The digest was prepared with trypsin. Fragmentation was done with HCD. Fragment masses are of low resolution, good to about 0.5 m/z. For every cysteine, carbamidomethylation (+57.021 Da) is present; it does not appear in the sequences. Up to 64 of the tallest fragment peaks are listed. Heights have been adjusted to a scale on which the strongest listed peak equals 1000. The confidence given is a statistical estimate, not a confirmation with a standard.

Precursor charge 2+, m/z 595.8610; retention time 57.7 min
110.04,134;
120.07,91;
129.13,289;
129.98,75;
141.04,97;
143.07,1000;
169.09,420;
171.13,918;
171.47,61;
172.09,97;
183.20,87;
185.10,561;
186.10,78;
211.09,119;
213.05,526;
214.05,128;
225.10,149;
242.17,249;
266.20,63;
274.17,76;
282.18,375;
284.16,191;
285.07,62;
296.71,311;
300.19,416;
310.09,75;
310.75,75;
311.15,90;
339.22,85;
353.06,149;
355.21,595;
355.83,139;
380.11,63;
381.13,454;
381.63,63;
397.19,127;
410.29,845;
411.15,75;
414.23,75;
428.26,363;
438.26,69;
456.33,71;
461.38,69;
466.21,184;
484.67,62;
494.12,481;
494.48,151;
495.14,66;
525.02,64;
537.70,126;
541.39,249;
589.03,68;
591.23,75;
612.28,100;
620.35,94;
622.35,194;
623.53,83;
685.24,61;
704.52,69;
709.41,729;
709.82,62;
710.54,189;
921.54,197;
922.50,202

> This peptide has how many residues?
12 residues in total.

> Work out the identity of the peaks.
| m/z | ion |
|---|---|
| 300.19 | y3 |
| 428.26 | y4 |
| 541.39 | y5 |
| 612.28 | y6 |
| 709.41 | y7 |
| 355.21 | y7 2+ |
| 921.54 | y9 |
| 461.38 | y9 2+ |
| 171.13 | b2 |
| 185.10 | y2-H2O |
| 282.18 | y3-H2O |
| 410.29 | y4-H2O |
| 143.07 | a2 |
| 242.17 | a3 |
| 339.22 | a4 |
| 622.35 | a7 |
| 411.15 | y4-H2O isotope |

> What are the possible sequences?
  AVVPDPALKPLA (prob. 99%)

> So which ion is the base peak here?
m/z 143.07 = a2; the first 2 residues (AV), charge 1+, minus CO.

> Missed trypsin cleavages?
No site was missed.

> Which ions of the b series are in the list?
b2.

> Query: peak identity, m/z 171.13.
Peak m/z 171.13 -> b2: the first 2 residues (AV), charge 1+.